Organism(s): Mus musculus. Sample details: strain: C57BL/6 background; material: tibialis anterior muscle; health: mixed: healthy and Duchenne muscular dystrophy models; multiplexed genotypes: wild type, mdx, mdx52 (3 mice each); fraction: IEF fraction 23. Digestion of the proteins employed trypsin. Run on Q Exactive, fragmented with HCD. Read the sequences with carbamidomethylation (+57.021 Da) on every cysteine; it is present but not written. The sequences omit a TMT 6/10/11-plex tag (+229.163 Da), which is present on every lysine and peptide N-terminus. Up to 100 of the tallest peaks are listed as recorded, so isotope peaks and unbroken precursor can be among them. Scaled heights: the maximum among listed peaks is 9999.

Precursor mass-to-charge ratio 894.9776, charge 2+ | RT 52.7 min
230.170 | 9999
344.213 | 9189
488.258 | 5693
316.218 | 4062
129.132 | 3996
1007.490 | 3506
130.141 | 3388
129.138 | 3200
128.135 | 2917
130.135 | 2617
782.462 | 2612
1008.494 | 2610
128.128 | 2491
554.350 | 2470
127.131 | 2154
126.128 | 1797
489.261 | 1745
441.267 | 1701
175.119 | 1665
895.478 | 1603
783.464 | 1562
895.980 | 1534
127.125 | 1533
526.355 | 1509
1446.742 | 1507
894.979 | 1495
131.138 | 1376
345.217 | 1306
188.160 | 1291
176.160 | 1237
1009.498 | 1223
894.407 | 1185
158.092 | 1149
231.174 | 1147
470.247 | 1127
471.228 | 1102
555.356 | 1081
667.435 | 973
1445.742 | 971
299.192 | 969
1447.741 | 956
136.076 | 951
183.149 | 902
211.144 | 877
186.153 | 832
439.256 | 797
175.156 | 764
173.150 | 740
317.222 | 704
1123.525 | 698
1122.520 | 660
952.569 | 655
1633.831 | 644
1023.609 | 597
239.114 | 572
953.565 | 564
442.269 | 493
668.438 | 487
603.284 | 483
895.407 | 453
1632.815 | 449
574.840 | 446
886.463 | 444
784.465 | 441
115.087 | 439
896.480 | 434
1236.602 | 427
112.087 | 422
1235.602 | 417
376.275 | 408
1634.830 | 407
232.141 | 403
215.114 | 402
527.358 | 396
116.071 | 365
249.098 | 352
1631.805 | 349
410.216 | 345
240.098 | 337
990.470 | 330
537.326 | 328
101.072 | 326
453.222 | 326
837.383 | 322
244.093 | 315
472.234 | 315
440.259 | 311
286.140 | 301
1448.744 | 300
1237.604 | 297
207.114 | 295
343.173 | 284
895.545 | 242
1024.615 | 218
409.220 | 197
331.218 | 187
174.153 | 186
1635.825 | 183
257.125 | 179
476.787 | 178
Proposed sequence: NPLLDLGAYDQQGR
Chance of being right: 99%
Theoretical neutral mass: 1787.9369 Da
Precursor mass error: +2.1 ppm
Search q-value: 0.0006
Protein: Nuclear pore membrane glycoprotein 210 (Nup210, Q9QY81)
Neutral mass: 1787.941 Da
Residues the ladder does not order: L6-G7
Peak assignments:
mz,ion
175.119,y1
232.141,y2
488.258,y4
603.284,y5
837.383,y7
1007.490,y9
1122.520,y10
1235.602,y11
1445.742,y13
344.213,b1
441.267,b2
554.350,b3
667.435,b4
782.462,b5
952.569,b7
1023.609,b8
158.092,y1-NH3
215.114,y2-NH3
343.173,y3-NH3
470.247,y4-H2O
471.228,y4-NH3
990.470,y9-NH3
537.326,b3-NH3
316.218,a1
526.355,a3
886.463,precursor-NH3^2
894.979,precursor^2
183.149,PL-CO internal
211.144,PL internal
244.093,DQ internal
257.125,QQ internal
286.140,DLG internal
439.256,PLLD internal
101.072,imm. Q
112.087,imm. R-NH3
136.076,imm. Y
230.170,intact tag
126.128,tag reporter
127.125,tag reporter
127.131,tag reporter
128.128,tag reporter
128.135,tag reporter
129.132,tag reporter
129.138,tag reporter
130.135,tag reporter
130.141,tag reporter
131.138,tag reporter
231.174,intact tag+i
317.222,a1+i
345.217,b1+i
440.259,PLLD internal+i
442.269,b2+i
472.234,y4-NH3+i
489.261,y4+i
527.358,a3+i
555.356,b3+i
668.438,b4+i
783.464,b5+i
784.465,b5+2i
895.478,precursor^2+i
895.980,precursor^2+2i
896.480,precursor^2+3i
953.565,b7+i
1008.494,y9+i
1009.498,y9+2i
1024.615,b8+i
1123.525,y10+i
1236.602,y11+i
1237.604,y11+2i
1446.742,y13+i
1447.741,y13+2i
1448.744,y13+3i